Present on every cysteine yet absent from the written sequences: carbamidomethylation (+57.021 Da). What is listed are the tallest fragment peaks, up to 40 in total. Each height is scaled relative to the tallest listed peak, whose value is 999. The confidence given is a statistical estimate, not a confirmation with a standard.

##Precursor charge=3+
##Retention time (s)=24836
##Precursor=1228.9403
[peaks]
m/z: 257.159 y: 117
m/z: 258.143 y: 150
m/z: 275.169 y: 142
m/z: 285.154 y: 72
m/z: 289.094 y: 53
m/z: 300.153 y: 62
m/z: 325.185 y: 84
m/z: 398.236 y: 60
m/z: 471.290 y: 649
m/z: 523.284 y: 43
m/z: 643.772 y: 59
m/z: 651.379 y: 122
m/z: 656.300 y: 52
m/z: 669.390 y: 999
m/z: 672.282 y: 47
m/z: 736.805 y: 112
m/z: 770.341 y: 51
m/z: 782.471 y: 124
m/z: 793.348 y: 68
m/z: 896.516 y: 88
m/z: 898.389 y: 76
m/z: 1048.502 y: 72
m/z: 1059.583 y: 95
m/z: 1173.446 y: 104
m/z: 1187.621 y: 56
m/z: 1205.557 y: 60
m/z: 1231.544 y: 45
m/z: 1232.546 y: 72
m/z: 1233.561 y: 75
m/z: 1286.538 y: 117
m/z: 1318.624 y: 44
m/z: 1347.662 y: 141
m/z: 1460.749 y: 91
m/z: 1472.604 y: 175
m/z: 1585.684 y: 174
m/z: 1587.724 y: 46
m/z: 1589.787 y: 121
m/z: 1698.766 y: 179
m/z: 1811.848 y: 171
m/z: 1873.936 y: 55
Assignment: HIEEFNQCDLGEIILGNIELCQYNIPTPVQK
Est. probability: 0.99
Modified residues: only the fixed ones
Molecular formula: C162H254N42O52S2
Mass error: +0.7 ppm
Backbone bonds with an ion: 18 of 30
Protein: RNA helicase (TRIADDRAFT_33552, B3SCV4)
Fragment annotation: [(669.39, "y6"), (471.29, "y4"), (1698.77, "b14"), (1472.60, "b12"), (1585.68, "b13"), (1811.85, "b15"), (258.14, "y2-NH3"), (275.17, "y2"), (1347.66, "y11"), (782.47, "y7"), (651.38, "y6-H2O"), (1589.79, "y13"), (1286.54, "b10"), (257.16, "y2-H2O"), (736.81, "b12++"), (1173.45, "b9"), (1059.58, "y9"), (1460.75, "y12"), (896.52, "y8"), (325.19, "int(NIP)"), (1048.50, "b18++"), (285.15, "int(LGN)"), (793.35, "b13++"), (300.15, "int(LGE)"), (398.24, "int(ILGN)"), (643.77, "b10++"), (1873.94, "y16"), (289.09, "int(QC)"), (656.30, "b5"), (770.34, "b6"), (672.28, "b11++"), (523.28, "int(PTPVQ)")]

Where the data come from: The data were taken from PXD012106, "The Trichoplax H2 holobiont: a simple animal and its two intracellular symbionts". Organism of origin: Trichoplax sp. H2. Recorded for this sample: material: whole animals. For digestion, trypsin was used. MS/MS on Q Exactive, fragmentation by HCD.